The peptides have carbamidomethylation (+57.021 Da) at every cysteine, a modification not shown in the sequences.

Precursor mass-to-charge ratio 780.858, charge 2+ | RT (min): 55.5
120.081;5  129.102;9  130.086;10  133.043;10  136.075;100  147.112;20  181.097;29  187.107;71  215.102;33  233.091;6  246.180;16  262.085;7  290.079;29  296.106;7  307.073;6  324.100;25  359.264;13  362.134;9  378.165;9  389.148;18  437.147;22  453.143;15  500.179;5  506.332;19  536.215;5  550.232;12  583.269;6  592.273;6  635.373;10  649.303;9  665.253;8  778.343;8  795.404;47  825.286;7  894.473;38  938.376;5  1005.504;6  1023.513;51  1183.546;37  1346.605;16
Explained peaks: 136.08 [imm(Y)], 187.11 [a2], 1183.55 [y9], 215.10 [b2], 1346.61 [y10], 133.04 [imm(C(cam))], 378.17 [b3], 583.27 [y9-H2O^2], 592.27 [y4], 120.08 [imm(F)]
Peptide: DVYTLETFAWCR
P(correct): 0.75
Not ruled out: none of these - 0.25
Precursor neutral mass: 1559.701 Da

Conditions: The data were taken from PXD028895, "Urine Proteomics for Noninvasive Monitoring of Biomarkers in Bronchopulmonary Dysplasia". Sample: Homo sapiens. Experimental condition: material: urine; time: within 72 hours of birth; extract: MStern Blotting tryptic digest. The protease used was trypsin. How were the spectra acquired? On Q Exactive, using HCD.